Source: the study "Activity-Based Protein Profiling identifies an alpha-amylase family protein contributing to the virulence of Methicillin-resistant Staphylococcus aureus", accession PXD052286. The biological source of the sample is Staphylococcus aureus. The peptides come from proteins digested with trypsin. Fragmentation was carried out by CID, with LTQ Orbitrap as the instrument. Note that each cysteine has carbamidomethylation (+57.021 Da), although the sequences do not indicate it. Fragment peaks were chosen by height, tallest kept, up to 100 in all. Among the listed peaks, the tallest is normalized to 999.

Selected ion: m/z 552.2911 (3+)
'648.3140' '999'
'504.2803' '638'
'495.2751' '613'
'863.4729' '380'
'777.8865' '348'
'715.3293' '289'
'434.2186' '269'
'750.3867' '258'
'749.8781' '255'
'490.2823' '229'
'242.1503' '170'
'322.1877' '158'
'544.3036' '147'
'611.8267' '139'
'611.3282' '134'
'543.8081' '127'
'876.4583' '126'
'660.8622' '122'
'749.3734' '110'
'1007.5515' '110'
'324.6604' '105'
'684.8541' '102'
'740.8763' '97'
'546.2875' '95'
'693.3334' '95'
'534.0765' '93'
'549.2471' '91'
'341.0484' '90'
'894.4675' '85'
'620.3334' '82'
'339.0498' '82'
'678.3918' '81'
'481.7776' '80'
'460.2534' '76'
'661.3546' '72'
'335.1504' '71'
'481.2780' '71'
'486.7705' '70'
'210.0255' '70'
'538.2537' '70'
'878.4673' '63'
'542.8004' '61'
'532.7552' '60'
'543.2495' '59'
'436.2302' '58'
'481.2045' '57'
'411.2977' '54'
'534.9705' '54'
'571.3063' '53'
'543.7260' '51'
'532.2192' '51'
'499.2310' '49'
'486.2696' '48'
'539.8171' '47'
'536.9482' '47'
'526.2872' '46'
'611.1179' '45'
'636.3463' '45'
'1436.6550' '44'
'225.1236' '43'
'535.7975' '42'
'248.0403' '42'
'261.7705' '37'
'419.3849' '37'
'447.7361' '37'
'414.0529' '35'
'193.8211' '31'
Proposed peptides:
- VHQLISESIVDVCR (very strong, 99%)
PTMs: only the fixed ones | Elemental formula: C70H119N21O23S | Calculated monoisotopic mass: 1653.8508 Da | Error: +0.4 ppm | Intensity explained: 48% | Measured neutral mass: 1653.851 Da | Residues whose order the peaks leave open: V1-I5, E7-S8
Marked peaks: 242.1503 QL internal; 324.6604 y5 2+; 335.1504 y2; 434.2186 y3; 447.7361 b8 2+; 495.2751 b9-H2O 2+; 504.2803 b9 2+; 532.2192 y4-NH3; 532.7552 y9 2+; 546.2875 prec-H2O 3+; 549.2471 y4; 611.3282 b11 2+; 611.8267 b11 2+ isotope; 648.3140 y5; 660.8622 b12 2+; 678.3918 b6; 740.8763 b13 2+; 876.4583 b8-H2O; 894.4675 b8; 1007.5515 b9